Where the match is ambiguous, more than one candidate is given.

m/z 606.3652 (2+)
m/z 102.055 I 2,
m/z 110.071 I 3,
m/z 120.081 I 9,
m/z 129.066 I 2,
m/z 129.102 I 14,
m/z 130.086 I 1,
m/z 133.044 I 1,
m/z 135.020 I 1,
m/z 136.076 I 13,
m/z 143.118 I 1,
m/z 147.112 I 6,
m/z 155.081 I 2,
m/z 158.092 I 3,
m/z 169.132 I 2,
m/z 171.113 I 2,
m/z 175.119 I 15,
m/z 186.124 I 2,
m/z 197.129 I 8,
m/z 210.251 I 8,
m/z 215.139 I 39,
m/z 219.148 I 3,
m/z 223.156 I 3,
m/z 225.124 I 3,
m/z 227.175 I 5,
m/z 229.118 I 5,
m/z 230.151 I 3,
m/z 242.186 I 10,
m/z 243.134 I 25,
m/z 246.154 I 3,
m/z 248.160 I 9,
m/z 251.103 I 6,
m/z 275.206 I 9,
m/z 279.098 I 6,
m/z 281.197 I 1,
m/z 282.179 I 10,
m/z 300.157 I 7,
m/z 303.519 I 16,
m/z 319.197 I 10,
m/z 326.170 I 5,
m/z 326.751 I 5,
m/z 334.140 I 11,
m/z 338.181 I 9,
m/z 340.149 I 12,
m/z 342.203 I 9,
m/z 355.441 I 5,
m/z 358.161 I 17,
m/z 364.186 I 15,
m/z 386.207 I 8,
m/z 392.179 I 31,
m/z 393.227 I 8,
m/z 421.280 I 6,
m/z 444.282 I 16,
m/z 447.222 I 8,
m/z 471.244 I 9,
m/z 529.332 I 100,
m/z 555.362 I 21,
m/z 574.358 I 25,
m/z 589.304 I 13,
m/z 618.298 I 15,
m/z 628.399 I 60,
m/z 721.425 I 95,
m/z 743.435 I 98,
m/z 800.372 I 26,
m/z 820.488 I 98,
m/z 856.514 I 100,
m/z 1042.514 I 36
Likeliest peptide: EIIIDVPLATK (very strong, 99%)
PTMs: none
Chemical formula: C56H98N12O17
Precursor error: -1.2 ppm
Intensity explained: 45%
Backbone bonds with an ion: 8 of 10
Protein: Photosystem I reaction center subunit III, chloroplastic (PSAF, P12356)
Protein's organism: Chlamydomonas reinhardtii
Precursor neutral mass: 1210.716 Da
Annotation: 856.51 = y8, 529.33 = y5, 743.44 = y7, 628.40 = y6, 215.14 = a2, 243.13 = b2, 129.10 = y1-H2O, 282.18 = int. PLA, 319.20 = y3, 342.20 = int. IID, 248.16 = y2, 197.13 = int. VP, 147.11 = y1, 229.12 = int. ID, 227.18 = int. II, 230.15 = y2-H2O, 225.12 = b2-H2O, 102.06 = a1, 169.13 = int. VP-CO, 130.09 = y1-NH3

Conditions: Sample from Chlamydomonas reinhardtii. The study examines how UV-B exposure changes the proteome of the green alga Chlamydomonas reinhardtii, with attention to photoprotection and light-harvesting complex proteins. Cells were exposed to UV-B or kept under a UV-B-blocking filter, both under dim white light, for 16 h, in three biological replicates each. The sample: material: cells, membrane-enriched pellet; treatment: control (UV-B blocked); time: 16 h; medium: High Salt Medium. Proteins were cut into peptides with trypsin. What were the spectra measured on? Q Exactive HF.